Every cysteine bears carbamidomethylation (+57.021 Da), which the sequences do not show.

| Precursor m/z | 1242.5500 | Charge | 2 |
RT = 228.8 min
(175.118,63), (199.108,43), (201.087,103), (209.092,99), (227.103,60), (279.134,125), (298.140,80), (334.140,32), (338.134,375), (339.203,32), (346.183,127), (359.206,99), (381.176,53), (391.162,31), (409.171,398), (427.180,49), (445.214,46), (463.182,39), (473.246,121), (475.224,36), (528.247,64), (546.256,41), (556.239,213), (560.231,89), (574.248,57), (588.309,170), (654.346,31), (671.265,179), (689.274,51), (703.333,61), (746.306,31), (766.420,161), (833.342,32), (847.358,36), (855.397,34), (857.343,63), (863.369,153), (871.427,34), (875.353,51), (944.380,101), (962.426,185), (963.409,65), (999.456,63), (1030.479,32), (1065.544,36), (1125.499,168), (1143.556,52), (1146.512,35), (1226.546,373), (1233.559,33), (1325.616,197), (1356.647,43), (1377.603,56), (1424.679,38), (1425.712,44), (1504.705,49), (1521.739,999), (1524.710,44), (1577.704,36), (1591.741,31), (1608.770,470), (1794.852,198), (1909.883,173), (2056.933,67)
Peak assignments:
175.118,y1 +R
346.183,y3 +GN
475.224,y4 +E
588.309,y5 +L
703.333,y6 +D
863.369,y7 +C
962.426,y8 +V
1125.499,y9 +Y
1226.546,y10 +T
1325.616,y11 +V
1424.679,y12 +V
1521.739,y13 +P
1608.770,y14 +S
1794.852,y15 +W
1909.883,y16 +D
2056.933,y17 +F
227.103,b2 +EP
427.180,b4 +EA
574.248,b5 +F
689.274,b6 +D
875.353,b7 +W
1504.705,y13-NH3
1591.741,y14-NH3
209.092,b2-H2O
338.134,b3-H2O
409.171,b4-H2O
556.239,b5-H2O
671.265,b6-H2O
857.343,b7-H2O
944.380,b8-H2O
199.108,a2
546.256,a5
847.358,a7
1233.559,prec-NH3²⁺
201.087,internal EA
298.140,internal PEA
334.140,internal AFD
463.182,internal EAFD
560.231,internal PEAFD
Call: EPEAFDWSPVVTYVCDLEGNR via the M+1 peak (confidence 0.90)
Modified residues: only the fixed ones | Monoisotopic mass: 2482.1111 Da | Matched intensity: 80% | Cleavages seen: 17 of 20 | Neutral mass: 2483.085 Da (M+1 peak) | Order taken from the database: E1-P2, E3-A4, G19-N20

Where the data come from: Sample species: Homo sapiens. The enzyme used for digestion was trypsin. The technique used to fragment the peptides was HCD.